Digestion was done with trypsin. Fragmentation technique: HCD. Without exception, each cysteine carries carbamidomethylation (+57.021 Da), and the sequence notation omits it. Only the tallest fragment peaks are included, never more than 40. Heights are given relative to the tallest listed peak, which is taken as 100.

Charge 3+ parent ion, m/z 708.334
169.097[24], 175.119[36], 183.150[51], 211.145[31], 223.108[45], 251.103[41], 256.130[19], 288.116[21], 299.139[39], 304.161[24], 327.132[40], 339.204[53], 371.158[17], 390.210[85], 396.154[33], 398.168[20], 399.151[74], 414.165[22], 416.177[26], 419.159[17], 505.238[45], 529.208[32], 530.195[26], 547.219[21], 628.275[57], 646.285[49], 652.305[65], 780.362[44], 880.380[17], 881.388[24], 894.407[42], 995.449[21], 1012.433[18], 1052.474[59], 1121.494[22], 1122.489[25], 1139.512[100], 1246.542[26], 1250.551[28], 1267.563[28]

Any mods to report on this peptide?
No, none.

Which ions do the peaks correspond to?
175.119 y1, 390.210 y3, 505.238 y4, 652.305 y5, 780.362 y6, 894.407 y7, 995.449 y8, 1052.474 y9, 1139.512 y10, 1267.563 y11, 416.177 b4, 547.219 b5, 646.285 b6, 1121.494 y10-H2O, 1122.489 y10-NH3, 1250.551 y11-NH3, 327.132 b3-H2O, 398.168 b4-H2O, 399.151 b4-NH3, 529.208 b5-H2O, 530.195 b5-NH3, 628.275 b6-H2O, 183.150 internal-PL-CO, 211.145 internal-PL, 288.116 internal-TDA, 339.204 internal-PLQ, 419.159 internal-TDAM

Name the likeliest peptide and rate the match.
QTDAMVPLQSGTNQFDSQR
Confidence: near certain, 99%
Other candidates: none in contention